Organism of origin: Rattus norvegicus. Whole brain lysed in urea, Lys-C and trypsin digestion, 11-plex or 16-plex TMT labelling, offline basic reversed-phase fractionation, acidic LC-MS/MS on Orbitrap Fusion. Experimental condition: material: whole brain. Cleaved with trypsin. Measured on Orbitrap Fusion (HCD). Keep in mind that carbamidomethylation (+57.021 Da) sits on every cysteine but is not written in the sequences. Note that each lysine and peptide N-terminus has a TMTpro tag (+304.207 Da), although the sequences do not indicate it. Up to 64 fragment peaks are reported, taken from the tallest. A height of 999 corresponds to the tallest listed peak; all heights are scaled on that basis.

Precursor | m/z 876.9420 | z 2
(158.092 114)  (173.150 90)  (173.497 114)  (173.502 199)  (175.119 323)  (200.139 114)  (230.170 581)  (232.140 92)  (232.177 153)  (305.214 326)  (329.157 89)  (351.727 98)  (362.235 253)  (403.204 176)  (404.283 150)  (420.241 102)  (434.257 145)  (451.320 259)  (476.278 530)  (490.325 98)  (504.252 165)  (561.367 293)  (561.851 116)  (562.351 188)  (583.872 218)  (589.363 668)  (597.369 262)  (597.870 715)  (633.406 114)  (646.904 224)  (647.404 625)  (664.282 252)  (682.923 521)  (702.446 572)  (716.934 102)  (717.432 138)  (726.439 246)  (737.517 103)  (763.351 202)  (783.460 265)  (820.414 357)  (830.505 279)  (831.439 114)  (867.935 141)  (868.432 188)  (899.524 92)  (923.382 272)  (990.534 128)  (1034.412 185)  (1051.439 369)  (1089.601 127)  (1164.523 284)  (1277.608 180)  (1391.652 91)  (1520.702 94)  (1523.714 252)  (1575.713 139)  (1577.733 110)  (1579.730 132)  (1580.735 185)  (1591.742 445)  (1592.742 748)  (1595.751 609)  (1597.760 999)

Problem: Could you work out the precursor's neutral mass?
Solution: Subtract 1.00728 from the m/z and multiply the result by 2: 1751.869 Da.

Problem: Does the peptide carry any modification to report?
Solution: No reportable modification.

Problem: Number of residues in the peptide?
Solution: The peptide has 13 residues.

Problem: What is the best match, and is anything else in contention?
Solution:
#1 GNLLQCVCTGNGR: secure

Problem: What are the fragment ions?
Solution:
- 158.09: y1-NH3
- 175.12: y1
- 232.14: y2
- 305.21: cleaved tag
- 329.16: y3-NH3
- 362.24: b1
- 403.20: y4
- 476.28: b2
- 504.25: y5
- 561.37: a3
- 589.36: b3
- 664.28: y6
- 702.45: b4
- 763.35: y7
- 830.51: b5
- 867.94: parent-H2O 2+
- 868.43: parent-NH3 2+
- 923.38: y8
- 990.53: b6
- 1034.41: y9-NH3
- 1051.44: y9
- 1089.60: b7
- 1164.52: y10
- 1277.61: y11
- 1391.65: y12

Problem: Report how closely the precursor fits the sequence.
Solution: Against the calculated m/z of 876.9439, the error is -2.1 ppm.

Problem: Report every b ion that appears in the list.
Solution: b1, b2, b3, b4, b5, b6 and b7.

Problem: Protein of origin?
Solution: Fibronectin (Fn1, P04937), residues 254 to 266.

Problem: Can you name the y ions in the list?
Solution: y1, y2, y4, y5, y6, y7, y8, y9, y10, y11 and y12.